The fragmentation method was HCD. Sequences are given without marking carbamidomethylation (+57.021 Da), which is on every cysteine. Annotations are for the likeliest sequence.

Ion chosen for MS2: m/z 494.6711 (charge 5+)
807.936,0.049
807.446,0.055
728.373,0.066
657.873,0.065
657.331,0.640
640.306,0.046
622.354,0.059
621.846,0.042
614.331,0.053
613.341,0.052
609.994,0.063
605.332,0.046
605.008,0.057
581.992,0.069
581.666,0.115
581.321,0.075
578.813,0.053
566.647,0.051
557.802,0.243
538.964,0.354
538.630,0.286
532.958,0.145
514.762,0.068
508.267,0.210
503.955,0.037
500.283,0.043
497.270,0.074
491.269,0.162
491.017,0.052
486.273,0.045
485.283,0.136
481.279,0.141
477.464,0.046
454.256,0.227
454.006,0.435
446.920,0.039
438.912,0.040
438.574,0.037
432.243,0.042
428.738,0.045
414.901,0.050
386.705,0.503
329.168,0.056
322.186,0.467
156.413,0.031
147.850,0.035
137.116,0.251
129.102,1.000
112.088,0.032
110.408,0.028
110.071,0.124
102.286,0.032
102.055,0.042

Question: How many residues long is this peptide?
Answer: It has 22 residues.

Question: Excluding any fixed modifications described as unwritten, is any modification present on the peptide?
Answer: No, none.

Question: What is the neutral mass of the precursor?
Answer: Evaluating 5 × (m/z − 1.00728) gives 2468.319 Da.

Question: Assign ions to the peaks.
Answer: y5^2 = 322.186; y6^2 = 386.705; y8^2 = 508.267; y9^2 = 557.802; y10^2 = 621.846; y10^3 = 414.901; y11^3 = 438.574; y12^3 = 481.279; y14^2 = 807.446; y14^3 = 538.630; y15^3 = 581.321; y16^3 = 605.008; b4 = 485.283; b6 = 657.331; b6^2 = 329.168; b7 = 728.373; b8^2 = 428.738; b10^2 = 514.762; b11^2 = 578.813; b12^2 = 614.331; b16^3 = 566.647; y10-NH3^2 = 613.341; b6-NH3 = 640.306; b12-H2O^2 = 605.332; p-NH3^5 = 491.269; E immonium = 102.055; R-NH3 immonium = 112.088; y11^3 isotope = 438.912; y14^3 isotope = 538.964

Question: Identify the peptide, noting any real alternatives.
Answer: RKAEGDAKGDKAKVKDEPQRRS (secure)